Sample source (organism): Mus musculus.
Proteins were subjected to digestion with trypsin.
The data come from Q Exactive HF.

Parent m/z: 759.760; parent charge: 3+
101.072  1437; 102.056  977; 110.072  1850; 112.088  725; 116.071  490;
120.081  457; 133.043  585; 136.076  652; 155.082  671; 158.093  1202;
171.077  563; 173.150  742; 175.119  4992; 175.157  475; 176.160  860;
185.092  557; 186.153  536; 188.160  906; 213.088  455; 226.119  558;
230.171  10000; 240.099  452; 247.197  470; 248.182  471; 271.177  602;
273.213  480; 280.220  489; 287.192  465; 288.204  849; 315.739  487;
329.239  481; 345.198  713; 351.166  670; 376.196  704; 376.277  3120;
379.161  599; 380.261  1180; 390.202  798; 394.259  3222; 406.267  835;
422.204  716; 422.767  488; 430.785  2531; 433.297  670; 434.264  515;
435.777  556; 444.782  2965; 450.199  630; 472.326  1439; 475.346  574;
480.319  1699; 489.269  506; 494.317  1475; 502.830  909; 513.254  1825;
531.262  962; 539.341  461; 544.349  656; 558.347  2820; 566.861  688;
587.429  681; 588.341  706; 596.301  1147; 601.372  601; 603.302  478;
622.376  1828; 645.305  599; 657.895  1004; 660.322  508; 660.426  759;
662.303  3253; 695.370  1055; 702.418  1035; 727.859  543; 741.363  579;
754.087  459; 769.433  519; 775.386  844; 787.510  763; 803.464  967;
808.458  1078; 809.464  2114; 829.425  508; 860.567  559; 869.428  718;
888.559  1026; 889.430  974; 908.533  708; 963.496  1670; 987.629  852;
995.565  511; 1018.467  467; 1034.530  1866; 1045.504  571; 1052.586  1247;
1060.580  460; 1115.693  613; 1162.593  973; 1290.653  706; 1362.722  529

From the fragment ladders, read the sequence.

The 3+ precursor ion, m/z 759.760, has neutral mass 2276.258 Da.

With water plus a proton (19.018) as the starting point, the y ladder from the C-terminus reads:
y1 175.119: +156.101 = R
y2 288.204: +113.085 = L/I
y4 472.326: +184.122 = a gap that may be A + L/I (this step gives no order)
y5 601.372: +129.046 = E
y6 702.418: +101.046 = T
y7 803.464: +101.046 = T
y8 963.496: +160.032 = C(+57.02)
y9 1034.530: +71.034 = A
y10 1162.593: +128.063 = Q
y11 1290.653: +128.060 = Q
How far from the last y ion to MH+? 986.61 = residues left unassigned

b ions in order from the N-terminus, measured from a proton (1.007):
b1 587.429: +586.422 = K(+229.16) with the terminal +229.16
b3 787.510: +200.081 = a gap that may be A + E (this step gives no order)
b4 888.559: +101.049 = T
b5 987.629: +99.070 = V
b6 1115.693: +128.064 = Q

These singly charged ions give only part of the sequence: [+229.1629]-K[+229.1629]{200.081}TVQQAC[+57.0215]TTE{184.122}LR. Read L as L or I.

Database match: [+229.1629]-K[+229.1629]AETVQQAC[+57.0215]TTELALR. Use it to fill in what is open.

200.081: AE, 200.080 by calculation
184.122: LA, 184.121 by calculation
The peptide's calculated mass is 2276.256 Da.

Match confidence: 99%
Peak assignments: immonium Q = 101.072 | immonium E = 102.056 | immonium R-NH3 = 112.088 | immonium C(cam) = 133.043 | y1-NH3 = 158.093 | y1 = 175.119 | intact tag = 230.171 | y2-NH3 = 271.177 | y2 = 288.204 | b3(2+) = 394.259 | b4-H2O(2+) = 435.777 | b4(2+) = 444.782 | y4 = 472.326 | b5(2+) = 494.317 | b6(2+) = 558.347 | b1 = 587.429 | y5 = 601.372 | b7(2+) = 622.376 | b8(2+) = 657.895 | y12(2+) = 695.370 | y6 = 702.418 | p-NH3(3+) = 754.087 | b3 = 787.510 | y7 = 803.464 | a4 = 860.567 | b4 = 888.559 | y8 = 963.496 | b5 = 987.629 | y9 = 1034.530 | b6 = 1115.693 | y10 = 1162.593 | y11 = 1290.653